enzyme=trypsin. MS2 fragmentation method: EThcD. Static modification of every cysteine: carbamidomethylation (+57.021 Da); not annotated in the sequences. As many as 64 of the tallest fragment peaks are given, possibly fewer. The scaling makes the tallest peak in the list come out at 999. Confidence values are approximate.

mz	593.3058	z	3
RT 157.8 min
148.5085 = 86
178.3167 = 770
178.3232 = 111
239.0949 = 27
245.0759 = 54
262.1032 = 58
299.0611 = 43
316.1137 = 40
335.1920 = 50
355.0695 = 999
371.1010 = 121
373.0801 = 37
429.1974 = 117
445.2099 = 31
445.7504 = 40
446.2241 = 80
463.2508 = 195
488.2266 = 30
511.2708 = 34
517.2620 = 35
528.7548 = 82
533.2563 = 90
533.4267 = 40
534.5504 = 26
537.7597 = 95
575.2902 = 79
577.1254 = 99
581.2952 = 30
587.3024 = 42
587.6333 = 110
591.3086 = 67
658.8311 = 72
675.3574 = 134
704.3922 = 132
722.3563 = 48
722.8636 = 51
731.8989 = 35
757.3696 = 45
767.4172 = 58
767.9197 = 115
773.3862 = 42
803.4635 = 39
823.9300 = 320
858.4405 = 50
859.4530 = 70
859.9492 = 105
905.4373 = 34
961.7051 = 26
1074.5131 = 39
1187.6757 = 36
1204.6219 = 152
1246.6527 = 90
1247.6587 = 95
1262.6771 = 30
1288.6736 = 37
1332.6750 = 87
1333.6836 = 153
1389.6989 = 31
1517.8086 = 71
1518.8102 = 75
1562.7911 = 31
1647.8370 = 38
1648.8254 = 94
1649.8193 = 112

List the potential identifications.
#1 DEAISQLMSVIQGATSK	99%

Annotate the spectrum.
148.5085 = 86 unknown
178.3167 = 770 unknown
178.3232 = 111 unknown
239.0949 = 27 unknown
245.0759 = 54 b2
262.1032 = 58 c2
299.0611 = 43 unknown
316.1137 = 40 b3
335.1920 = 50 y3
355.0695 = 999 unknown
371.1010 = 121 unknown
373.0801 = 37 unknown
429.1974 = 117 b4
445.2099 = 31 unknown
445.7504 = 40 y9²⁺
446.2241 = 80 c4
463.2508 = 195 y5
488.2266 = 30 unknown
511.2708 = 34 y10²⁺
517.2620 = 35 unknown
528.7548 = 82 unknown
533.2563 = 90 c5
533.4267 = 40 unknown
534.5504 = 26 unknown
537.7597 = 95 unknown
575.2902 = 79 z6
577.1254 = 99 unknown
581.2952 = 30 unknown
587.3024 = 42 prec-H2O³⁺
587.6333 = 110 prec-NH3³⁺
591.3086 = 67 y6
658.8311 = 72 unknown
675.3574 = 134 y13²⁺
704.3922 = 132 y7
722.3563 = 48 unknown
722.8636 = 51 unknown
731.8989 = 35 y14²⁺
757.3696 = 45 b7
767.4172 = 58 y15²⁺
767.9197 = 115 unknown
773.3862 = 42 c7-H
803.4635 = 39 y8
823.9300 = 320 z16²⁺
858.4405 = 50 unknown
859.4530 = 70 unknown
859.9492 = 105 unknown
905.4373 = 34 c8
961.7051 = 26 unknown
1074.5131 = 39 b10
1187.6757 = 36 unknown
1204.6219 = 152 c11
1246.6527 = 90 z12
1247.6587 = 95 z12+H
1262.6771 = 30 y12
1288.6736 = 37 unknown
1332.6750 = 87 c12
1333.6836 = 153 z13
1389.6989 = 31 c13
1517.8086 = 71 z15
1518.8102 = 75 z15+H
1562.7911 = 31 unknown
1647.8370 = 38 unknown
1648.8254 = 94 c16
1649.8193 = 112 c16 M+1